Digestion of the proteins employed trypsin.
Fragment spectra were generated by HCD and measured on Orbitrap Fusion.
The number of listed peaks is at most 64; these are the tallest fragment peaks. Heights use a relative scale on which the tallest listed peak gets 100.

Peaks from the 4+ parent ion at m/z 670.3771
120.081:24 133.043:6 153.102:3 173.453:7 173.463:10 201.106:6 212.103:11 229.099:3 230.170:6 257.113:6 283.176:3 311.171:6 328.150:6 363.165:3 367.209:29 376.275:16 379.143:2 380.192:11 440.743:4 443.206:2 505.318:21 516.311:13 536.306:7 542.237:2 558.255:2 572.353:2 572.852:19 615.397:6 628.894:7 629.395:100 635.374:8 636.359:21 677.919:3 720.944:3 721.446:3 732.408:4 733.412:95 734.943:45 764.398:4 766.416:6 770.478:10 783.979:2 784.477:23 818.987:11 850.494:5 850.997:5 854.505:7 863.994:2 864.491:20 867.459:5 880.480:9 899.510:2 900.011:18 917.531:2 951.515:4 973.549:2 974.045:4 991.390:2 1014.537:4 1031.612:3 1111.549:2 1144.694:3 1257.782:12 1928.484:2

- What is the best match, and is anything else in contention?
  (tmt)-DTIK(tmt)DLLPNVC(cam)AFPMEK(tmt)
Probability correct: 99%
Runners-up: nothing close

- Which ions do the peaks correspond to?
  120.081	F immonium
133.043	C(cam) immonium
201.106	int. PM-CO
212.103	int. PN
229.099	int. PM
230.170	whole tag
311.171	int. PNV
367.209	y4(2+)
376.275	y1
379.143	int. C(cam)AF
440.743	y5(2+)
505.318	y2
516.311	b5(2+)
542.237	int. PNVC(cam)A
572.852	b6(2+)
629.395	b7(2+)
636.359	y3
677.919	b8(2+)
733.412	y4
734.943	b9(2+)
784.477	b10(2+)
864.491	b11(2+)
880.480	y5
900.011	b12(2+)
951.515	y6
973.549	b13(2+)
974.045	b13(2+) M+1
1031.612	b5
1111.549	y7
1144.694	b6
1257.782	b7